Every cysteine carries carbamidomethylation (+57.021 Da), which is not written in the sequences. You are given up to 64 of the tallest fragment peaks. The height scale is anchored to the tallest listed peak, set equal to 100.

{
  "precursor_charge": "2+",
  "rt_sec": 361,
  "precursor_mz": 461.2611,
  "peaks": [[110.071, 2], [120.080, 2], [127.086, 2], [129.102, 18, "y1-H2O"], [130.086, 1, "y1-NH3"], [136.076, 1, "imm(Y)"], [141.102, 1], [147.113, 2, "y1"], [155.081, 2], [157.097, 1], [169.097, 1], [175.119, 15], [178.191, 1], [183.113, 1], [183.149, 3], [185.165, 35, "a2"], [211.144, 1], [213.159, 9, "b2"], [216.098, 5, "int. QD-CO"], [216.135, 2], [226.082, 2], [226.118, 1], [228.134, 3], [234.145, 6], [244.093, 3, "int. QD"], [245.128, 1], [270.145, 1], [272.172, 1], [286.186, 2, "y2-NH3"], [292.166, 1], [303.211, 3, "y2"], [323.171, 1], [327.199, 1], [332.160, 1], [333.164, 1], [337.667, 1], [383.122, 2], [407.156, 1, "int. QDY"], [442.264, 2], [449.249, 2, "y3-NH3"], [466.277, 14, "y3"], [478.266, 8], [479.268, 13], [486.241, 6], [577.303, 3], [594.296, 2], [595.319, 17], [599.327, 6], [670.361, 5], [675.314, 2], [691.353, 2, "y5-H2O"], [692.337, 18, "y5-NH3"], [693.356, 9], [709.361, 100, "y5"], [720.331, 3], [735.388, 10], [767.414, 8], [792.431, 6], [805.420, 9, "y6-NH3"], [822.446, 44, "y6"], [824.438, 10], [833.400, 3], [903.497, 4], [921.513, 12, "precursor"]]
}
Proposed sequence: VLQDYRK, probability 0.95
Error: -0.3 ppm
Share of listed intensity explained: 62%
Bonds covered: 5 of 6
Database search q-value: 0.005
Stretches of unproven order: Q3-D4

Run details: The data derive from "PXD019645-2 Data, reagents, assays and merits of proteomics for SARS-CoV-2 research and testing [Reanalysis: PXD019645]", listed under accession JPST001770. Proteins were proteolysed with trypsin. The measurements were made on Orbitrap Fusion Lumos.